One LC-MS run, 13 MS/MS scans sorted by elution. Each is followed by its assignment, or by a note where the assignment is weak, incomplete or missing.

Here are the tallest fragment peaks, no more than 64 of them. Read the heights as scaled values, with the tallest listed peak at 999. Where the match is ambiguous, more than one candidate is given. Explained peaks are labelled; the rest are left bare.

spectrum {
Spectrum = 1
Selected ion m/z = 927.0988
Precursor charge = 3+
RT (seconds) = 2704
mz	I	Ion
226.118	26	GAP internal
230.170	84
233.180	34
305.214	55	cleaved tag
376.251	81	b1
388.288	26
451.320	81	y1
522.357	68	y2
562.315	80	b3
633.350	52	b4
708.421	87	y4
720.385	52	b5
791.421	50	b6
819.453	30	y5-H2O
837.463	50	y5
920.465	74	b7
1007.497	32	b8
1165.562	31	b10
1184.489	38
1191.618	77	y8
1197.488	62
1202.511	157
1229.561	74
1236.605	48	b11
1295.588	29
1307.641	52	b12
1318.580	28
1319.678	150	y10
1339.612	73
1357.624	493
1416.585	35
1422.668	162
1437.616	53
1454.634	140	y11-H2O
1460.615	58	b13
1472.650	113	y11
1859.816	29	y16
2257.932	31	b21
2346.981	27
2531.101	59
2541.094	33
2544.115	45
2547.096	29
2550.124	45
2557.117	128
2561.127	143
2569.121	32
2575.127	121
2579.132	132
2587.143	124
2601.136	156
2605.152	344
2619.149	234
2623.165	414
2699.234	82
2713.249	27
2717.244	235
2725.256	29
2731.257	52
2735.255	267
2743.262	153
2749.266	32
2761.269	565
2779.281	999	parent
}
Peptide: [+304.2071]-AGEASAESTGAADGAPQEEGEAK[+304.2071], carrying a calcium ion in place of two protons (+37.947 Da) at an undetermined site 0.90

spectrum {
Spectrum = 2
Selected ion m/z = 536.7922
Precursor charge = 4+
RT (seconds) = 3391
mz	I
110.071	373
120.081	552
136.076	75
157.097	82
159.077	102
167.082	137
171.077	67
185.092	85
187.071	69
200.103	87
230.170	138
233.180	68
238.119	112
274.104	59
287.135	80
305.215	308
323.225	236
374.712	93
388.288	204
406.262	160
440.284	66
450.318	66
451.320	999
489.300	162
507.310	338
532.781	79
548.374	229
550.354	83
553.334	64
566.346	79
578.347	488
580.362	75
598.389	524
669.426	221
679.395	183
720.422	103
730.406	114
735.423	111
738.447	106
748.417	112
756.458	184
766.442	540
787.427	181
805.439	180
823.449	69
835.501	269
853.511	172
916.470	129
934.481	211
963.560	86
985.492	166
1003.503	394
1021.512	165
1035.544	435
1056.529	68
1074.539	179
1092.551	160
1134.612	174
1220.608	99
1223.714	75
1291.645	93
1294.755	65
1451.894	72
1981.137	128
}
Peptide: unknown

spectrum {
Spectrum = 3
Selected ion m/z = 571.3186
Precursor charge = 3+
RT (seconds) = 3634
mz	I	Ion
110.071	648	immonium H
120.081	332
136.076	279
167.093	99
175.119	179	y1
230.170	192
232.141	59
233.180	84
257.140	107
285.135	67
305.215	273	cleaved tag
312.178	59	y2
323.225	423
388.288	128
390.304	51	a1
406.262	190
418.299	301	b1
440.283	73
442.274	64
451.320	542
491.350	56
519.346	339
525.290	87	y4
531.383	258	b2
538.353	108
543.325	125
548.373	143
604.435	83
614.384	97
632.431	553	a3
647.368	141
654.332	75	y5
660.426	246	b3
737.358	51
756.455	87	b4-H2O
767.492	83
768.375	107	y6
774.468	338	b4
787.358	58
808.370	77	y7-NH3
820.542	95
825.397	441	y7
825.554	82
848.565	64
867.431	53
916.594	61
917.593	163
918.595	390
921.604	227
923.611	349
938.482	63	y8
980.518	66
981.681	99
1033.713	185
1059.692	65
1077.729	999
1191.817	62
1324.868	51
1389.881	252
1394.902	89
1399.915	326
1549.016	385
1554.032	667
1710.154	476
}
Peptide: [+304.2071]-LLENLGNENVHR 0.99

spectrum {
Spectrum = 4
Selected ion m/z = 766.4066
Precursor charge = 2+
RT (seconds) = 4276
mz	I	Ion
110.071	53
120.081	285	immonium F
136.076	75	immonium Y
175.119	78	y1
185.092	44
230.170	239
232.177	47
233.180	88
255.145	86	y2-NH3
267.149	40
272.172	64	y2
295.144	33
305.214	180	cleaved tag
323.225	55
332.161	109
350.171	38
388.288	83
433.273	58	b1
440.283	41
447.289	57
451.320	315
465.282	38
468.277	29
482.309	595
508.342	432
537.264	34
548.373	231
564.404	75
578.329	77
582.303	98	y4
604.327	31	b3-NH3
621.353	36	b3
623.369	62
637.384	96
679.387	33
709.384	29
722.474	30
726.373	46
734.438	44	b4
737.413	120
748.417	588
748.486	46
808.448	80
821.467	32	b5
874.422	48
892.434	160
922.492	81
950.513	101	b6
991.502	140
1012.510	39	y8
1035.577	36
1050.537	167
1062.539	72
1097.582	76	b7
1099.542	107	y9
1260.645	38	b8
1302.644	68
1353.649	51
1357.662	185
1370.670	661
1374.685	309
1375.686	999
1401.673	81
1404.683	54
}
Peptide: [+304.2071]-QSTLSEFYPR 0.90

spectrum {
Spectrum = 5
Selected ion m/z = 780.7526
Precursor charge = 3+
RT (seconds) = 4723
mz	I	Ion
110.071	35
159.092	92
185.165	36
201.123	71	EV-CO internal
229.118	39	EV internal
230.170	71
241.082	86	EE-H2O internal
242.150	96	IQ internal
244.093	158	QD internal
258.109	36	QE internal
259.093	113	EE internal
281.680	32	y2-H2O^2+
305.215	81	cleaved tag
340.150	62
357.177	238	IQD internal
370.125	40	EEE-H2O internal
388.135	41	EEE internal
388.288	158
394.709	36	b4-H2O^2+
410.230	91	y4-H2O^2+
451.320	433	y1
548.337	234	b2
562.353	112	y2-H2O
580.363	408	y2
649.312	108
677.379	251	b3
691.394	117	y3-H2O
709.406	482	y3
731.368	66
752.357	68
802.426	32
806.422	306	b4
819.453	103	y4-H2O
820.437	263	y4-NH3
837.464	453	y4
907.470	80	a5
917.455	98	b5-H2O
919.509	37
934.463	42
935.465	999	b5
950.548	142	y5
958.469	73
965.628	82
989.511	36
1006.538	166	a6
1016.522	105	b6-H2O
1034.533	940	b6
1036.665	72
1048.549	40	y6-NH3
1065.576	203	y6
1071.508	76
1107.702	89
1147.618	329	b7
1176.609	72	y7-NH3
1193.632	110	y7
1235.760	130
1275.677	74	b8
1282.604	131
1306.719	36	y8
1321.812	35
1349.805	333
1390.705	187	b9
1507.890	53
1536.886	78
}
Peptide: DK[+304.2071]EEEVIQDIQEEK[+304.2071] 0.99

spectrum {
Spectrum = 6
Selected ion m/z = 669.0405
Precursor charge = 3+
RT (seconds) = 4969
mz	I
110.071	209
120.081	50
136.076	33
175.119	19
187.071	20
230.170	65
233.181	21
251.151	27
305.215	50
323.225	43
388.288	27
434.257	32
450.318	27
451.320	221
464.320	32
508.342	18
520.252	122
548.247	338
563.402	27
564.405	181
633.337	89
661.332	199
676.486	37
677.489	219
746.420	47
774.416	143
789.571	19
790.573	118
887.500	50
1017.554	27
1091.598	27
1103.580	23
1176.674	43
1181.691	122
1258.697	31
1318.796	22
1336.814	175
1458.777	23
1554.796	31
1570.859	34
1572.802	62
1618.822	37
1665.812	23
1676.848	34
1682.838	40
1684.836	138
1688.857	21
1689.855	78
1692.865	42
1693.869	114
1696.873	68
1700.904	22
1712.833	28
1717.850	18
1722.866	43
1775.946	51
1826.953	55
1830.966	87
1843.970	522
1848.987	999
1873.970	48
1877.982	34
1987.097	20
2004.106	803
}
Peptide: unidentified

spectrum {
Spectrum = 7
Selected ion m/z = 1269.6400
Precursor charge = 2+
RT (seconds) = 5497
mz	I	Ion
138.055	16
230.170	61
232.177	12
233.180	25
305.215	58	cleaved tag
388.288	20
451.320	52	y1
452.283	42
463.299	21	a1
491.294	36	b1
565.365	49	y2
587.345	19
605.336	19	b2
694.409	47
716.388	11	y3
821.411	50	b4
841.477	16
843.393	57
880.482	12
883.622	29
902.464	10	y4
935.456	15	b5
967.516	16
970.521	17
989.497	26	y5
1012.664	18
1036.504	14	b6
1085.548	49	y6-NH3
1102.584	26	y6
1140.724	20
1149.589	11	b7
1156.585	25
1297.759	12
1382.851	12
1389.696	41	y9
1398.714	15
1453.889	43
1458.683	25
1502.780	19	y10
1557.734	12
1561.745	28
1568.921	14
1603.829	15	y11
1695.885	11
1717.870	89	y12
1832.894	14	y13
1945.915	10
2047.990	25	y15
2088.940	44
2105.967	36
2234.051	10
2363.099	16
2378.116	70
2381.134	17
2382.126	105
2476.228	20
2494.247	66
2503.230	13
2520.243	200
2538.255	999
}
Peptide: [+304.2071]-WNTDNTLGTEISWENK[+304.2071] and a sodium ion in place of a proton (+21.982 Da), position not fixed by the fragments 0.90

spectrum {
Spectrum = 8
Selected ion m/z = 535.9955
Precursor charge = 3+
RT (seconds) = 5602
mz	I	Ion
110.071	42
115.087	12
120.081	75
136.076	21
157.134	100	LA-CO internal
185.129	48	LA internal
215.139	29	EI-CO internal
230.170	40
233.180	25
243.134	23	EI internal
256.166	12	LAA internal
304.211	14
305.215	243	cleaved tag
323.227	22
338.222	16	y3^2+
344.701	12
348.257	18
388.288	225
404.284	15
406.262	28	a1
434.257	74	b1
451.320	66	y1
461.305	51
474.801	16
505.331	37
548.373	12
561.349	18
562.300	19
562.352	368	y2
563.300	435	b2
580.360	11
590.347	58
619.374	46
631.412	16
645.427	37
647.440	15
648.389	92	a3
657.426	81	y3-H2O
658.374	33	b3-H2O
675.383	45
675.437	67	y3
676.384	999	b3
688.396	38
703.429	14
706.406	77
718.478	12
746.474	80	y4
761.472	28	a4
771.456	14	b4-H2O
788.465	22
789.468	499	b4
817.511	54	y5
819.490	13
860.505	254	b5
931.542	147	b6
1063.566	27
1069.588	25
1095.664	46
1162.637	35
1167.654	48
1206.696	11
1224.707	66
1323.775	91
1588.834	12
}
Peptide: [+304.2071]-EEILAALE[-18.0106]K[+304.2071] 0.90

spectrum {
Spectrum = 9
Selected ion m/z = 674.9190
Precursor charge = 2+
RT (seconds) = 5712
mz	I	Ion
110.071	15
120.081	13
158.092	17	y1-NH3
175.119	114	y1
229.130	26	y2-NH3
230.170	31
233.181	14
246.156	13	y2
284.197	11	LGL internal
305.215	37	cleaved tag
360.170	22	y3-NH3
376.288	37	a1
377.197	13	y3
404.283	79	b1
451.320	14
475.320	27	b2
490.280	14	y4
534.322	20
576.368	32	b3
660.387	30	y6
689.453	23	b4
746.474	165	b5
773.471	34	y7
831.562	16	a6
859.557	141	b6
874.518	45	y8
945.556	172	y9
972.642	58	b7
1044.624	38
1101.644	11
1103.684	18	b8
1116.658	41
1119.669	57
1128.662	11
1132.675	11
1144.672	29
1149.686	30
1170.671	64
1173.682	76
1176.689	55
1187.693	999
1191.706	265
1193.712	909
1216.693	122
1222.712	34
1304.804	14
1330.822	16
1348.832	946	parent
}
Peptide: [+304.2071]-VATLGLLMAR 0.99

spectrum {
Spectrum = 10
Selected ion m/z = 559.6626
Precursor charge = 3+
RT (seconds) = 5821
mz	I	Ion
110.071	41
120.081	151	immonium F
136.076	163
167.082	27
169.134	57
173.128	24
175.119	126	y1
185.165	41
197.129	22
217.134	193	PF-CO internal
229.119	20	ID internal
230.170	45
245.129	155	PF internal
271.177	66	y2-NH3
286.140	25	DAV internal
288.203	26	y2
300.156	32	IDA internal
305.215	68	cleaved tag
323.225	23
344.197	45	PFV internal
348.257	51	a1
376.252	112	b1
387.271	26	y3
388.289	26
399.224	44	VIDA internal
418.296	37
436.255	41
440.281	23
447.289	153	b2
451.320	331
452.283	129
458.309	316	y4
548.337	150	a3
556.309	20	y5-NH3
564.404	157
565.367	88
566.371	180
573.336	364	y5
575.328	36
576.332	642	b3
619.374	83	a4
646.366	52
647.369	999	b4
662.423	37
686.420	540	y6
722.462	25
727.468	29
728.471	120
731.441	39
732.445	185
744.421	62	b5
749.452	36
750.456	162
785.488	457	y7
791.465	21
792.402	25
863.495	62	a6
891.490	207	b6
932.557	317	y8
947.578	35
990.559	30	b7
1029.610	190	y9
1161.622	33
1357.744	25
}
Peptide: [+304.2071]-AAEAPFVIDAVIR picked at isotope +1 0.99

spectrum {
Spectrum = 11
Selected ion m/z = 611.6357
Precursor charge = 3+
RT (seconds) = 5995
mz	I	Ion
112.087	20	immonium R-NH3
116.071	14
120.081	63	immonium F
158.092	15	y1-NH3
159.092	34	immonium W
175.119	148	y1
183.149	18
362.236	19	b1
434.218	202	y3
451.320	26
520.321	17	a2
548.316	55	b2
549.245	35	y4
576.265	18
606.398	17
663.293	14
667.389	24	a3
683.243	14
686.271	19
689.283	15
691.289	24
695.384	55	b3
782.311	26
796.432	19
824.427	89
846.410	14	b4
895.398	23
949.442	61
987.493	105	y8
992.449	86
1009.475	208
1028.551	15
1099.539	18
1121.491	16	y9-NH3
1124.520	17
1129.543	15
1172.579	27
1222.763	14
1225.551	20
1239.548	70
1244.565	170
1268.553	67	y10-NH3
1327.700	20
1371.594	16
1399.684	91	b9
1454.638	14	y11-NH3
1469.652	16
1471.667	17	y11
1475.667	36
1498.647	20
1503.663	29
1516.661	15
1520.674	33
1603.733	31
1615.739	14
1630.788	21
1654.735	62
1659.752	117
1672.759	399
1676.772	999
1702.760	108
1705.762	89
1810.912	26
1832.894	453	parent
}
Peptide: [+304.2071]-GWFEPLVEDMQR with a sodium ion in place of a proton (+21.982 Da) (unlocalised) 0.90

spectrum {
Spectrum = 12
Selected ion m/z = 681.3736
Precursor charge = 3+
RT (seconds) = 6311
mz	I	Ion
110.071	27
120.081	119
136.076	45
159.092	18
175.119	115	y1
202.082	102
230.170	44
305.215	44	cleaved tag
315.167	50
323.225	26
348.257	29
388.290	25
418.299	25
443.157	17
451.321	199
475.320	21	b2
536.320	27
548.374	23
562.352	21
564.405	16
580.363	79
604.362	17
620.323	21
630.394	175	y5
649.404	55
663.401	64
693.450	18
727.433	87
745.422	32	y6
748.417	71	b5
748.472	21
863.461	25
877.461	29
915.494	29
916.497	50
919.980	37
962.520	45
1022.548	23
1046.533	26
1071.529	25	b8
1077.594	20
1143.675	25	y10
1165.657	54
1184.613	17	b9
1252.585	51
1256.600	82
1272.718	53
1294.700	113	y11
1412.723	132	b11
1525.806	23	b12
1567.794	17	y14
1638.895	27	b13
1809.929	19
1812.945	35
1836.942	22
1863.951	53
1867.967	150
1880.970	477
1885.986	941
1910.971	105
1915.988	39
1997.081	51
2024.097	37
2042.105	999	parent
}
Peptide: [+304.2071]-GIGTDEATIIDIITQR and a sodium ion in place of a proton (+21.982 Da), position not fixed by the fragments 0.90

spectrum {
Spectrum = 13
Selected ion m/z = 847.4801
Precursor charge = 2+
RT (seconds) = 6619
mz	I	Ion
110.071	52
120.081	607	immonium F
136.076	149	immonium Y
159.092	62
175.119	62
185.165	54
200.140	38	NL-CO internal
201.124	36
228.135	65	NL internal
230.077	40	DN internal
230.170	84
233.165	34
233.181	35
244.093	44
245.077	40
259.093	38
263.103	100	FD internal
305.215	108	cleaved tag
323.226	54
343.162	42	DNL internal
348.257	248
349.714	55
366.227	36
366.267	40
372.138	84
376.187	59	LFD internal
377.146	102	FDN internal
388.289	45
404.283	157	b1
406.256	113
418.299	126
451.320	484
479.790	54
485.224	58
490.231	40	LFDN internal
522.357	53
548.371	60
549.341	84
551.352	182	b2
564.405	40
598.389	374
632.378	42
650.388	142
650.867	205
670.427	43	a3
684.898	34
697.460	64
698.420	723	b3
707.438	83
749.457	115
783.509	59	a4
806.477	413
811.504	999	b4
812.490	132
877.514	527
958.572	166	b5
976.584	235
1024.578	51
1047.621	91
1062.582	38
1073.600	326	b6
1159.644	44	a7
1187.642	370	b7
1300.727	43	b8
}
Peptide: [+304.2071]-VFFLFDNLLVY 0.99

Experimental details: This sample is of Rattus norvegicus origin. Recorded for this sample: material: hippocampus; time: young adult (8 weeks old at start); tmt mix: ethanol gavage and water gavage rats; fraction: 2. Cleavage enzyme: trypsin. The instrument used was Q Exactive HF.